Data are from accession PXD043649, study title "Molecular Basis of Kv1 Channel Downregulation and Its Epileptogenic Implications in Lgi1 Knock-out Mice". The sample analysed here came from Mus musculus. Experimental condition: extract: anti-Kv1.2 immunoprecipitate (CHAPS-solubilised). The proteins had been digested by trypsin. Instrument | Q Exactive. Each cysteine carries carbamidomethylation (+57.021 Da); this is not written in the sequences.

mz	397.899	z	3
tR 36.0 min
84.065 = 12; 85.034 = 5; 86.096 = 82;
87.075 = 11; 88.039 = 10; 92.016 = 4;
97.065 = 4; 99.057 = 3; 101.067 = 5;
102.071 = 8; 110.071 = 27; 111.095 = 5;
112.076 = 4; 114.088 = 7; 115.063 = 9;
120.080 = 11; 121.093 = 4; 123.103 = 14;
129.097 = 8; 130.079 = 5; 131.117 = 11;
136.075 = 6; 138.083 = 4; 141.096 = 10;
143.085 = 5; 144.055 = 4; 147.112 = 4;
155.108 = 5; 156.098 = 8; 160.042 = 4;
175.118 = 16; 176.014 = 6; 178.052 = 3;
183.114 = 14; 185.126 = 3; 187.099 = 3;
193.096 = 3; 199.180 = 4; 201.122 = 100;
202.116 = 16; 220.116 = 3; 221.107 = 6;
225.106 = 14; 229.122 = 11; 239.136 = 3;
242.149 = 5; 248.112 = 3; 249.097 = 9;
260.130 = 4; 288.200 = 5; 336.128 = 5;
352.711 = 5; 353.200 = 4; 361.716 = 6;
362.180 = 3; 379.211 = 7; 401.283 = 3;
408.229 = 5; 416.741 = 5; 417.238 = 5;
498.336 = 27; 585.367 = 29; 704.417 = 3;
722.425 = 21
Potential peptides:
1) DLLQHSPLLR [very strong, 99%]
Modified residues: none; Bonds covered: 6 of 9; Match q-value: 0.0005; From protein: Leucine-rich repeat and transmembrane domain-containing protein 2 (Lrtm2, Q8BGX3); Order not shown by the fragments: D1-Q4
Fragment annotation:
  201.122 a2
  86.096 imm(L/I)
  585.367 y5
  498.336 y4
  110.071 imm(H)
  722.425 y6
  175.118 y1
  88.039 a1
  361.716 y6^2
  242.149 int(LQ)
  288.200 y2
  416.741 y7-H2O^2
  352.711 y6-H2O^2
  353.200 y6-NH3^2
  401.283 y3
  704.417 y6-H2O